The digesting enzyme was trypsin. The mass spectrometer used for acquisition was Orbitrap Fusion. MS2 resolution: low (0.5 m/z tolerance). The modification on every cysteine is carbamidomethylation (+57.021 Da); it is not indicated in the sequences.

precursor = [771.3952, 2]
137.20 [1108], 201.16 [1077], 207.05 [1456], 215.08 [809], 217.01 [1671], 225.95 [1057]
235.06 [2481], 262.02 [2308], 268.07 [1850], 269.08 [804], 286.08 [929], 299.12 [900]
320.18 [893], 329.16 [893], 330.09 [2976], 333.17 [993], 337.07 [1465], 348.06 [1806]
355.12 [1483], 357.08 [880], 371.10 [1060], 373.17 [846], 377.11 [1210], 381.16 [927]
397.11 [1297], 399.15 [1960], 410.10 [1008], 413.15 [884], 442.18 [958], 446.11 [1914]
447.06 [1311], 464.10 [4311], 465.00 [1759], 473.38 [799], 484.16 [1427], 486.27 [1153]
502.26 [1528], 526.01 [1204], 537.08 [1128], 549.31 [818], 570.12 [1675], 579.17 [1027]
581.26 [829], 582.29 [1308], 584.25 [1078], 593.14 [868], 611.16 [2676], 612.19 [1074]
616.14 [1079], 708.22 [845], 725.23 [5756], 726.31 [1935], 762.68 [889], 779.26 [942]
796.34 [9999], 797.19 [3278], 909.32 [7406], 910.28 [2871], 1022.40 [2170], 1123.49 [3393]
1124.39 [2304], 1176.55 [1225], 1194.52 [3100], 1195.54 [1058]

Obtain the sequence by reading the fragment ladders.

With m/z 771.3952 and charge 2+, the precursor has a neutral mass of 1540.776 Da.

Here is the y series, read from the C-terminus and starting from water plus a proton (19.018):
y2 262.02: +243.00 = a gap that could be D + K/Q, or E + N, or G + W, or R + S
y3 377.11: +115.09 = D
y4 464.10: +86.99 = S
y5 611.16: +147.06 = F
y6 725.23: +114.07 = N
y7 796.34: +71.11 = A
y8 909.32: +112.98 = L/I
y9 1022.40: +113.08 = L/I
y10 1123.49: +101.09 = T
y11 1194.52: +71.03 = A
Remaining mass between the last y ion and MH+: 347.26 = unidentified residues

From the N-terminus, the b series, with one proton (1.007) as its origin:
b2 235.06: +234.05 = a gap that could be A + Y, or F + S, or H + P, or M(+15.99) + S
b3 348.06: +113.00 = L/I

Sequence with mass gaps: [234.05 Da]LATLLANFSD[243.00 Da]. Mass does not tell L from I, so L stands for either.

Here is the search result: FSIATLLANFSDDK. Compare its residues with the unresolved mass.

- FS: calculated 234.100, observed 234.05
- DK: calculated 243.122, observed 243.00
Peptide mass: 1540.777 Da (calculated).

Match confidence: 0.99
What each peak is: 262.02 y2; 377.11 y3; 464.10 y4; 611.16 y5; 725.23 y6; 796.34 y7; 909.32 y8; 1022.40 y9; 1123.49 y10; 1194.52 y11; 235.06 b2; 348.06 b3; 593.14 y5-H2O; 708.22 y6-NH3; 779.26 y7-NH3; 217.01 b2-H2O; 330.09 b3-H2O; 502.26 b5-H2O; 207.05 a2; 320.18 a3; 446.11 y4-H2O or y8-H2O^2; 465.00 y4+i; 612.19 y5+i; 726.31 y6+i; 797.19 y7+i; 910.28 y8+i; 1124.39 y10+i; 1195.54 y11+i